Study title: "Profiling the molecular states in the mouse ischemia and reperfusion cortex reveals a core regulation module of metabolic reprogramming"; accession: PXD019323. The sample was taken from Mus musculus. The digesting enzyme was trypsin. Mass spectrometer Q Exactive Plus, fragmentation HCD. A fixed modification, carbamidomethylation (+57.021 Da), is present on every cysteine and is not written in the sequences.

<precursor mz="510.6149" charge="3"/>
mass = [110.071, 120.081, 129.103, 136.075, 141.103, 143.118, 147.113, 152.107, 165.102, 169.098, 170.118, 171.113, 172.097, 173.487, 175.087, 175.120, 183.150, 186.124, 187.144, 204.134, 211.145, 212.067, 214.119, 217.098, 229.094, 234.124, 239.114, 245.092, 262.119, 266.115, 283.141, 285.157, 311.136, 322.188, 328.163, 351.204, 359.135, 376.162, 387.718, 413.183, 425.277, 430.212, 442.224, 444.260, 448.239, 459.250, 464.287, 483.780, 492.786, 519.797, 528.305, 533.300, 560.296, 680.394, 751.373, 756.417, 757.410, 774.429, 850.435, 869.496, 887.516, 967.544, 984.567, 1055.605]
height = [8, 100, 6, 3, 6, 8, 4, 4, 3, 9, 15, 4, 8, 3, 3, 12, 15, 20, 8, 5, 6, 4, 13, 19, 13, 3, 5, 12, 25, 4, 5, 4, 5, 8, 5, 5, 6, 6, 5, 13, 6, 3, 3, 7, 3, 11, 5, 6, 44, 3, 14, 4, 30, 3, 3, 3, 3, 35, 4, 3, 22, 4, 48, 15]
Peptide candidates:
#1 FNNVAPLK(+86.04)THFR (prob. 0.90)
Modifications: hydroxyisobutyrylation on K8
Error: +5.1 ppm
Share of listed intensity explained: 79%
Bonds covered: 10 of 11
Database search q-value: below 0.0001
Protein match: Contactin-associated protein 1 (Cntnap1, O54991)
Location: 1216-1227
Taxon: Mus musculus
Neutral mass: 1528.823 Da
Stretches of unproven order: F1-N2
Peak labels: 120.081 imm(F); 984.567 y7; 492.786 y7²⁺; 774.429 y5; 560.296 y4; 262.119 b2; 887.516 y6; 186.124 int. NV-CO; 183.150 int. PL-CO; 1055.605 y8; 528.305 y8²⁺; 214.119 int. NV; 229.094 int. NN; 175.120 y1; 245.092 b2-NH3; 459.250 y3; 169.098 int. AP; 322.188 y2; 143.118 int. VA-CO; 110.071 imm(H); 444.260 y6²⁺; 425.277 int. PLK(+86.04); 141.103 int. AP-CO; 376.162 b3; 483.780 y7-H2O²⁺; 359.135 b3-NH3; 211.145 int. PL; 387.718 y5²⁺; 328.163 int. NNV; 239.114 int. TH; 967.544 y7-NH3; 171.113 int. VA; 285.157 int. NVA; 234.124 a2; 519.797 y8-NH3²⁺; 442.224 y3-NH3; 869.496 y6-H2O